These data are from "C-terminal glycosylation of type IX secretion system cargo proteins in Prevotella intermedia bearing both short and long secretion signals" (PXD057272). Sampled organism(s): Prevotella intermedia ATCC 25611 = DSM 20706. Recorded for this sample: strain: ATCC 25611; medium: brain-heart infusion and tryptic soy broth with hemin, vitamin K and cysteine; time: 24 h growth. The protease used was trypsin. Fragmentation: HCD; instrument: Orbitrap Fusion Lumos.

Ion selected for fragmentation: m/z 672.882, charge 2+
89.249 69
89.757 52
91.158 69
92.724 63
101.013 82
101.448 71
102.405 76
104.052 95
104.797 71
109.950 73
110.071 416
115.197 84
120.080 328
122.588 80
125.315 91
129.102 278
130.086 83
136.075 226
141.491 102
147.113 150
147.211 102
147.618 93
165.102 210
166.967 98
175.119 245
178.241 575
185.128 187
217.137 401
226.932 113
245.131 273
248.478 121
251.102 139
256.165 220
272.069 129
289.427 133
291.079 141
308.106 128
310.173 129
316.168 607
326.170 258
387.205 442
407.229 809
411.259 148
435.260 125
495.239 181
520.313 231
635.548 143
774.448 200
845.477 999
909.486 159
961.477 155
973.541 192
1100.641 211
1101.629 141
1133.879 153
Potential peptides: {"MLAAIPVEIPYK": "secure"}
Mods: none | Formula: C64H105N13O16S | Matched intensity: 50% | Cleavages seen: 8 of 11 | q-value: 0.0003 | Order taken from the database: M1-L2, P6-E8
Fragment matches: 147.113 [y1], 310.173 [y2], 407.229 [y3], 520.313 [y4], 845.477 [y7], 1100.641 [y10], 245.131 [b2], 316.168 [b3], 387.205 [b4], 129.102 [y1-H2O], 130.086 [y1-NH3], 217.137 [a2], 185.128 [int LA], 256.165 [int LAA], 326.170 [int PVE], 104.052 [immonium M], 136.075 [immonium Y]